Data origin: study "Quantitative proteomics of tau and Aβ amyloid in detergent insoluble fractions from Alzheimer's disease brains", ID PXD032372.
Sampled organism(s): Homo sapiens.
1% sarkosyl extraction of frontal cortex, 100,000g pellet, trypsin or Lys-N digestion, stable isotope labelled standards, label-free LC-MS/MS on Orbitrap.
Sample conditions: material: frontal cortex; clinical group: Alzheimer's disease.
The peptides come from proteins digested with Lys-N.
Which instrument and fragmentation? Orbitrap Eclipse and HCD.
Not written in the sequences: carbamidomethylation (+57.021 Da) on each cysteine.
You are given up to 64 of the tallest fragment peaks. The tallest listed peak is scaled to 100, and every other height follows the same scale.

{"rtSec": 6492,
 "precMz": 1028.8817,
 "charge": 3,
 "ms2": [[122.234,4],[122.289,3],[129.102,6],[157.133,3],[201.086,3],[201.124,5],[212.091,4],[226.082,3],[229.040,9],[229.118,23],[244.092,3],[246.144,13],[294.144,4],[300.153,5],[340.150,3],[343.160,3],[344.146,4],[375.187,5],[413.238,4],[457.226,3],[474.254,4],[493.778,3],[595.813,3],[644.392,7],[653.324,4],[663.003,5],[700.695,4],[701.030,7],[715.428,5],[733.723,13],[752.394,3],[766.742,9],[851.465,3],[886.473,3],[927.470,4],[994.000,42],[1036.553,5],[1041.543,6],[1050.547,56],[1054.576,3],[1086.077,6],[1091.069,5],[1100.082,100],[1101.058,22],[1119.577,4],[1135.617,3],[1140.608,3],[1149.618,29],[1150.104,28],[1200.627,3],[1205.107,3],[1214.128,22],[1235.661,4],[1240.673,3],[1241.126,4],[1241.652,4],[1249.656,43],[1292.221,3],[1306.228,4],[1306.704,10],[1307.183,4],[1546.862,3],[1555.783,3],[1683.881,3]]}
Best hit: KTLSTIATSTDAASVVHSTDLVVEAIVENL (near certain)
Molecular formula: C133H226N34O49
Calculated mass: 3083.6238 Da
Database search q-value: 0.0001
Source protein: Hydroxyacyl-coenzyme A dehydrogenase, mitochondrial (HADH, Q16836)
Location: 95-124
Organism: Homo sapiens
Precursor neutral mass: 3083.623 Da
Residues the ladder does not order: K1-I6, T8-D11, A13-V16, S18-D20, N29-L30
Peak annotations:
m/z 246.144: y2
m/z 375.187: y3
m/z 474.254: y4
m/z 886.473: y8
m/z 644.392: b6
m/z 715.428: b7
m/z 1119.577: b11
m/z 595.813: b12++
m/z 1546.862: b16
m/z 1683.881: b17
m/z 994.000: b20++
m/z 1050.547: b21++
m/z 1100.082: b22++
m/z 1149.618: b23++
m/z 1214.128: b24++
m/z 1249.656: b25++
m/z 229.118: y2-NH3
m/z 457.226: y4-NH3
m/z 413.238: b4-NH3
m/z 493.778: b10-H2O++
m/z 927.470: b19-H2O++
m/z 1041.543: b21-H2O++
m/z 1091.069: b22-H2O++
m/z 1140.608: b23-H2O++
m/z 1205.107: b24-H2O++
m/z 1241.126: b25-NH3++
m/z 201.086: int EA
m/z 201.124: int LS
m/z 226.082: int EN-H2O
m/z 244.092: int EN
m/z 300.153: int VEA
m/z 343.160: int VEN